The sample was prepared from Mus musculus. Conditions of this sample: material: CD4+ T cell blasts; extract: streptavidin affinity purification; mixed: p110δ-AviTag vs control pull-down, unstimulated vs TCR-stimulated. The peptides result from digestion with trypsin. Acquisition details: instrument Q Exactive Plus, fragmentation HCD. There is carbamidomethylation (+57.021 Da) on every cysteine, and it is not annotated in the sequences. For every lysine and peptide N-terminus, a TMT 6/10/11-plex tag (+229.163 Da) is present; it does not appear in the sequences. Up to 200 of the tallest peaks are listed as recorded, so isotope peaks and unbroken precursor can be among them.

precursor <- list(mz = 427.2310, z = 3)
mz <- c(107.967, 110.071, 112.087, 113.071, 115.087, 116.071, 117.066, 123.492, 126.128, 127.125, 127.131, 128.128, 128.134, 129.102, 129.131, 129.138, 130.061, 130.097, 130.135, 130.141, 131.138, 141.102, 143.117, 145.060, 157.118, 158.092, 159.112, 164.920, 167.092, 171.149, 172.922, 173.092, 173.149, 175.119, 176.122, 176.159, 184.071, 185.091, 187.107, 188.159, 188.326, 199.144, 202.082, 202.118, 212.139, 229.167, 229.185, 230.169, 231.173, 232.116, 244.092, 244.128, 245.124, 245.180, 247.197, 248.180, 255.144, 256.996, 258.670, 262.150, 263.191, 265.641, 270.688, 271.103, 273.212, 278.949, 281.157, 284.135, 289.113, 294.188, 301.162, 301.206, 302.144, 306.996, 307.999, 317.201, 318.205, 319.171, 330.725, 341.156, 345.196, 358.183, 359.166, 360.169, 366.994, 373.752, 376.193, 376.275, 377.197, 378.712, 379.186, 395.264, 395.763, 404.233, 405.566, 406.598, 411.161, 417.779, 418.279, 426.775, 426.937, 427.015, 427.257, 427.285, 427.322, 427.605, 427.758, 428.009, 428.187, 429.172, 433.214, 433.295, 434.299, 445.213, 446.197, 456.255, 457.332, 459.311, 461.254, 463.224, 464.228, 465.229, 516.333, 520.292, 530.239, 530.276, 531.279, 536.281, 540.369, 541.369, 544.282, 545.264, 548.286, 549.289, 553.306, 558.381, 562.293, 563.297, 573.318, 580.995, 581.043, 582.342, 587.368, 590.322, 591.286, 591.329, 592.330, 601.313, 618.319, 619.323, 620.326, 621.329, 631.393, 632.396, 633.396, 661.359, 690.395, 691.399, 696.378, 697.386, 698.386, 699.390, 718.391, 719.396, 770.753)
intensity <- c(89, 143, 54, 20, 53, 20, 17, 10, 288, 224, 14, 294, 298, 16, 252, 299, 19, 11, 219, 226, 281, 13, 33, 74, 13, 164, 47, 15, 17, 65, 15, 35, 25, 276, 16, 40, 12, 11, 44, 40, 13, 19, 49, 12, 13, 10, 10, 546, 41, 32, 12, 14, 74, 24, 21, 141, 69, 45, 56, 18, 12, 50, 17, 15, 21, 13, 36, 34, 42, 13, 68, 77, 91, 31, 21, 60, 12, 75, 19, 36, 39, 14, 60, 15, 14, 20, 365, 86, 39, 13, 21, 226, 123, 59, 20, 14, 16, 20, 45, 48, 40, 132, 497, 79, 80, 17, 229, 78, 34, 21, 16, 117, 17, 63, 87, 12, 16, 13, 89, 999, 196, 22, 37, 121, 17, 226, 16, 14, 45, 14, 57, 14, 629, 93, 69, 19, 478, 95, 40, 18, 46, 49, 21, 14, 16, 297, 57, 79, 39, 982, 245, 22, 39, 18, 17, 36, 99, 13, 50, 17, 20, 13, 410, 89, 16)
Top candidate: SSGSAVVSGGSR, probability 99%
Modifications: only the fixed ones
Calculated mass: 1278.6731 Da
Precursor error: -1.5 ppm
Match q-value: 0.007
Peptide ends: one end was not made by the enzyme
Ion assignments: 112.087 [imm(R-NH3)], 117.066 [internal SG-CO], 126.128 [reporter ion], 127.125 [reporter ion], 127.131 [reporter ion], 128.128 [reporter ion], 128.134 [reporter ion], 129.131 [reporter ion], 129.138 [reporter ion], 130.135 [reporter ion], 130.141 [reporter ion], 131.138 [reporter ion], 145.060 [internal SG], 158.092 [y1-NH3], 159.112 [internal VS-CO], 171.149 [internal VV-CO], 175.119 [y1], 176.122 [y1+i], 184.071 [internal SGG-H2O], 187.107 [internal VS], 199.144 [internal VV], 202.082 [internal SGG], 230.169 [intact tag], 231.173 [intact tag+i], 232.116 [y5^2], 244.128 [internal VSG], 245.124 [y2-NH3], 262.150 [y2], 289.113 [internal SGGS], 301.162 [y3-H2O], 302.144 [y3-NH3], 317.201 [b1], 318.205 [b1+i], 319.171 [y3], 358.183 [y4-H2O], 359.166 [y4-NH3], 360.169 [y4-NH3+i], 376.193 [y4], 377.197 [y4+i], 404.233 [b2], 445.213 [y5-H2O], 446.197 [y5-NH3], 461.254 [b3], 463.224 [y5], 464.228 [y5+i], 465.229 [y5+2i], 520.292 [a4], 530.276 [b4-H2O], 531.279 [b4-H2O+i], 544.282 [y6-H2O], 545.264 [y6-NH3], 548.286 [b4], 549.289 [b4+i], 562.293 [y6], 563.297 [y6+i], 591.329 [a5], 592.330 [a5+i], 601.313 [b5-H2O], 619.323 [b5], 620.326 [b5+i], 621.329 [b5+2i], 661.359 [y7], 690.395 [a6], 691.399 [a6+i], 718.391 [b6], 719.396 [b6+i]